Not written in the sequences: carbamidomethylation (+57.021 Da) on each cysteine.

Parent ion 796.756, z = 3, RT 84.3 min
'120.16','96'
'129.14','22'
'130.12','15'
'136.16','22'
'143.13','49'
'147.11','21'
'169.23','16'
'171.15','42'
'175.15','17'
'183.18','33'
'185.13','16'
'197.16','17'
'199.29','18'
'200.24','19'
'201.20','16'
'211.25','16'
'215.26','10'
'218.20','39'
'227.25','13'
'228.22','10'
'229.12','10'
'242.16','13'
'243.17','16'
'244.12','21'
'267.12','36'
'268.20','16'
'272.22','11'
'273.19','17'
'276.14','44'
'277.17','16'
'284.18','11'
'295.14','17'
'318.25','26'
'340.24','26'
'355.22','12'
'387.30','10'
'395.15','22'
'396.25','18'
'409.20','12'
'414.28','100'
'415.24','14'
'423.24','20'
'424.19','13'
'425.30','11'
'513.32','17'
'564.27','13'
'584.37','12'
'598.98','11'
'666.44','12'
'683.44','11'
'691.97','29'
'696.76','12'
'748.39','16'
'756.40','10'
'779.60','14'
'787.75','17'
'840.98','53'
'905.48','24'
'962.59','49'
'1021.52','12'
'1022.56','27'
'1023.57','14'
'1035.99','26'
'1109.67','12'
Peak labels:
- y1+, 147.11
- y2+, 218.20
- y4+, 414.28
- y5+, 513.32
- y11++, 598.98
- y13++, 691.97
- y16++, 840.98
- y17++, 905.48
- y18++, 962.59
- y19++, 1035.99
- y20++, 1109.67
- b2+, 171.15
- b3+, 318.25
- y1-H2O+, 129.14
- a2+, 143.13
- b7-NH3+ or y14++, 748.39
- imm F, 120.16
- y4+ isotope, 415.24
Sequences that fit:
  AVFFNEGQLADADRVELVPVAK [0.99]
PTMs: none
Formula: C108H170N28O33
Calculated mass: 2387.2485 Da
Explained intensity: 46%
Cleavages seen: 11 of 21
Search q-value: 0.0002
Protein: Putative DNA-directed RNA polymerase beta subunit 5 (SPN3US_0241, G5DEY4)
Measured neutral mass: 2387.246 Da
Order taken from the database: A1-V2, G7-L9, A10-D11, A12-L17, P19-V20

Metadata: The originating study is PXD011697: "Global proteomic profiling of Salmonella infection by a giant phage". The biological source of the sample is Salmonella phage SPN3US. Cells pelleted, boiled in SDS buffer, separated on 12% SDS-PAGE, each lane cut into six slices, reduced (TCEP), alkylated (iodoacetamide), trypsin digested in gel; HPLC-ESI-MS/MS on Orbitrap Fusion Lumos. Recorded for this sample: material: cells; medium: M9CA medium with glucose. Proteolysis was carried out with trypsin. The peptides were measured on Orbitrap Fusion Lumos. Low-resolution MS/MS; allow 0.5 m/z on fragment masses.